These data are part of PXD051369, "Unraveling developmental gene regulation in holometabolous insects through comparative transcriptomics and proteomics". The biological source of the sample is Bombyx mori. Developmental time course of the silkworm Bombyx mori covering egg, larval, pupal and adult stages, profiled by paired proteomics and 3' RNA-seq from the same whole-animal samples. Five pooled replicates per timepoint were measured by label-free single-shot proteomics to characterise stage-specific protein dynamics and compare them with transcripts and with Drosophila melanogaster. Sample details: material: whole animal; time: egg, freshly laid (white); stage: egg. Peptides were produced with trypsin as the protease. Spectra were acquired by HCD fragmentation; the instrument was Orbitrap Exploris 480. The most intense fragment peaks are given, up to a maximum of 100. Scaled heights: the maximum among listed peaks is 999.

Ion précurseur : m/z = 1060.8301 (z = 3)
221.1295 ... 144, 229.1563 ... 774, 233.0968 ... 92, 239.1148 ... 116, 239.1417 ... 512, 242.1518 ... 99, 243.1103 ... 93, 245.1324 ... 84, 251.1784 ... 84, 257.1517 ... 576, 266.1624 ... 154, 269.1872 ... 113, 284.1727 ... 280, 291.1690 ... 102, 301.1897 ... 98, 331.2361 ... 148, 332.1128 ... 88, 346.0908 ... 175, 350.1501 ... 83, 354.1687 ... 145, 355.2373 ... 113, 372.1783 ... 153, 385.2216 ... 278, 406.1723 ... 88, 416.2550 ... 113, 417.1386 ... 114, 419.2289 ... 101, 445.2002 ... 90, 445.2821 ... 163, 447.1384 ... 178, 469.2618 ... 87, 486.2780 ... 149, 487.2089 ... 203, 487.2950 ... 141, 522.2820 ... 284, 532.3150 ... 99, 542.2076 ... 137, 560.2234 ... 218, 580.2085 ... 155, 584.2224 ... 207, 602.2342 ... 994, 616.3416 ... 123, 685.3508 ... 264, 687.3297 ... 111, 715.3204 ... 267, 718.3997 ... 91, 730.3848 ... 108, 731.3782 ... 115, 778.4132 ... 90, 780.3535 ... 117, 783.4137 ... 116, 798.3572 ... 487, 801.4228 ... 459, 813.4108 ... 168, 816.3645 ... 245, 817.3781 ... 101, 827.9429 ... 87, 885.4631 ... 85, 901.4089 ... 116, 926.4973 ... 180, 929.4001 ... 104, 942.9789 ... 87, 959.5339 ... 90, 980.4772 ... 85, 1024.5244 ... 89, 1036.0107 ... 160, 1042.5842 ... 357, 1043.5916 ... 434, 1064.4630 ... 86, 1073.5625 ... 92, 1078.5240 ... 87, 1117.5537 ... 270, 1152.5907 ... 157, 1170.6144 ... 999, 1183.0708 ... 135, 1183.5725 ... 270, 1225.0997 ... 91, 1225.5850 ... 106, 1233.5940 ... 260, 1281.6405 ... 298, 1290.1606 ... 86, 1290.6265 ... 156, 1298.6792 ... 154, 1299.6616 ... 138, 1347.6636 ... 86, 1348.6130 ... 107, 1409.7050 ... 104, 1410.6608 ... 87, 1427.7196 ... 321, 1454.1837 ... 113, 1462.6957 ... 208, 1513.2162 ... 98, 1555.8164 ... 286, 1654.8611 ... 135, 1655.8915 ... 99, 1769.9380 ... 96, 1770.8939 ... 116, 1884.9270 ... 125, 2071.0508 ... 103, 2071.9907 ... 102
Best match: [Acetyl]-ITDDDLTMYWDDVKEQPFLQYHTHK
Confidence: probable
Runners-up: none in contention
PTMs: acetylation on the N-terminus; Precursor error: +4.4 ppm; Share of listed intensity explained: 69%; Cleavages seen: 23 of 24; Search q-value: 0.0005; Neutral mass: 3179.468 Da; Order not shown by the fragments: H24-K25
Interpreted peaks: 229.16: a2, 233.10: int TM, 239.11: int HT, 239.14: b2-H2O, 242.15: int LQ, 245.13: int PF, 257.15: b2, 266.16: y2-H2O, 284.17: y2, 332.11: int TDD, 346.09: int DDD, 350.15: int YW, 354.17: b3-H2O, 372.18: b3, 385.22: y3, 445.20: int DDLT, 447.14: int TDDD, 486.28: int QPFL, 487.21: b4, 522.28: y4, 580.21: int YWDD, 584.22: b5-H2O, 602.23: b5, 685.35: y5, 687.33: a6, 715.32: b6, 778.41: y12²⁺, 798.36: b7-H2O, 813.41: y6, 816.36: b7, 827.94: y13²⁺, 885.46: y14²⁺, 926.50: y7, 929.40: b8-H2O, 942.98: y15²⁺, 1036.01: y16²⁺, 1073.56: y8, 1117.55: y17²⁺, 1152.59: y9-H2O, 1170.61: y9, 1183.07: y18²⁺, 1183.57: y18²⁺ M+1, 1225.10: y19-NH3²⁺, 1233.59: y19²⁺, 1281.64: y10-NH3, 1298.68: y10, 1347.66: y21²⁺, 1409.71: y11-H2O, 1427.72: y11, 1454.18: y23-NH3²⁺, 1462.70: y23²⁺, 1513.22: y24²⁺, 1555.82: y12, 1654.86: y13, 1769.94: y14, 1884.93: y15, 2071.05: y16